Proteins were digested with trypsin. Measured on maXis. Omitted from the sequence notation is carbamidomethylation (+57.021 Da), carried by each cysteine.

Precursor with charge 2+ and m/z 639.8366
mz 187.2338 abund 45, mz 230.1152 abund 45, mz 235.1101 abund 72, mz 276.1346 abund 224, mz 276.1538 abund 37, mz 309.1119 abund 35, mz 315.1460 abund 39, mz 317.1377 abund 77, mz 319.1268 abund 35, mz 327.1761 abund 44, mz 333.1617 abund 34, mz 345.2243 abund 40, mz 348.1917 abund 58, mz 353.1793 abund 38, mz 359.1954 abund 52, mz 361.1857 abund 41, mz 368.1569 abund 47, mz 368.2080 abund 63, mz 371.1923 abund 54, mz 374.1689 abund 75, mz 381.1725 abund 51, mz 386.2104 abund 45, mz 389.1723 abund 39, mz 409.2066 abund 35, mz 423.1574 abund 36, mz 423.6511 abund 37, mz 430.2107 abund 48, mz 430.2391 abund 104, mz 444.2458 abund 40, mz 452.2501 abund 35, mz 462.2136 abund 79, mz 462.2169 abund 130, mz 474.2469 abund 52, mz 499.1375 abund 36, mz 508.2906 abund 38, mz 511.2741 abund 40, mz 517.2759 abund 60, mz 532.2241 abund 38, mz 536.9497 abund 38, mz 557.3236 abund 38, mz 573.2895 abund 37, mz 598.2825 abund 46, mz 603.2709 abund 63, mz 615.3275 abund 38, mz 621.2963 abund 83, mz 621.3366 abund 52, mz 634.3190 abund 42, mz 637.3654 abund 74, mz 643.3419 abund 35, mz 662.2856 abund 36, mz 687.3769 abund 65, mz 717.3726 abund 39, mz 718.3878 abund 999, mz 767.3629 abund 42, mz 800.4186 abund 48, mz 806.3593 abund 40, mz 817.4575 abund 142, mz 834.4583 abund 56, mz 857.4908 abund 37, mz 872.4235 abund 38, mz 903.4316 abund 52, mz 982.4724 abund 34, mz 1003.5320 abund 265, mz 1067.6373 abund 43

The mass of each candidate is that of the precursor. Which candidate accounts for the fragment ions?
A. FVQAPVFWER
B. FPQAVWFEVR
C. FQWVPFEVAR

FQWVPFEVAR, labeled C.

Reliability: near certain, 99%
Peaks accounted for:
276.1346 → b2+
315.1460 → int QW
345.2243 → y3+
374.1689 → int PFE
462.2136 → b3+
621.3366 → y5+
718.3878 → y6+
817.4575 → y7+
1003.5320 → y8+